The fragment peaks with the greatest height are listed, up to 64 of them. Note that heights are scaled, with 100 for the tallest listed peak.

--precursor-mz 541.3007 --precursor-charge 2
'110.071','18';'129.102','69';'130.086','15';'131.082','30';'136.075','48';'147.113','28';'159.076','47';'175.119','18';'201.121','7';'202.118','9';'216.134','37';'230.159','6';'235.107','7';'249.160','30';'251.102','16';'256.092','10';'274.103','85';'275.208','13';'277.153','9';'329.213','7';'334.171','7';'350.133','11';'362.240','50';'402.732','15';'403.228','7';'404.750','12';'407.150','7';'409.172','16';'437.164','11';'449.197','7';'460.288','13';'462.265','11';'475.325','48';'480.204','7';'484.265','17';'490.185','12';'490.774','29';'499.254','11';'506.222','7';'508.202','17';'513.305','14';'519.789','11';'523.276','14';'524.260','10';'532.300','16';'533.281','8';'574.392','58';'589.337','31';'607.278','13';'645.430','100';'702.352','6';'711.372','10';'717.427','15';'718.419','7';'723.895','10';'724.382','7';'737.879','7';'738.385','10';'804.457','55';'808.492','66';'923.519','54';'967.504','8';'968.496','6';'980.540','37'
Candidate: TGDYAVISKK
Estimated confidence: very high, 99%
Formula: C48H80N12O16 | Calculated monoisotopic mass: 1080.5815 Da | Mass error: +4.9 ppm | Cleavages seen: 9 of 9 | Taxon: Akkermansia muciniphila | Neutral mass: 1080.587 Da
Marked peaks:
y1-H2O 129.102
y1-NH3 130.086
a2 131.082
Imm-Y 136.075
y1 147.113
b2 159.076
internal-IS 201.121
internal-SK 216.134
internal-YA 235.107
b3-H2O 256.092
b3 274.103
y2 275.208
internal-DYA 350.133
y3 362.240
y7^2+ 404.750
a4 409.172
b4 437.164
y8^2+ 462.265
y4 475.325
y9^2+ 490.774
b5 508.202
y5 574.392
b6 607.278
y6 645.430
b7-H2O 702.352
y7 808.492
y8 923.519
y9 980.540

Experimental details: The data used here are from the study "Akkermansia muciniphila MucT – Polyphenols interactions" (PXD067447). Organism of origin: Akkermansia muciniphila ATCC BAA-835. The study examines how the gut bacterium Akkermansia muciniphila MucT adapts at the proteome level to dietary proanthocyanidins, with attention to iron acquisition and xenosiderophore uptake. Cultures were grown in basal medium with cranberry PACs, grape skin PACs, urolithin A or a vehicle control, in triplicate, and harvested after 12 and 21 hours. enzyme=trypsin. Recorded with HCD fragmentation (instrument: Orbitrap Exploris 480).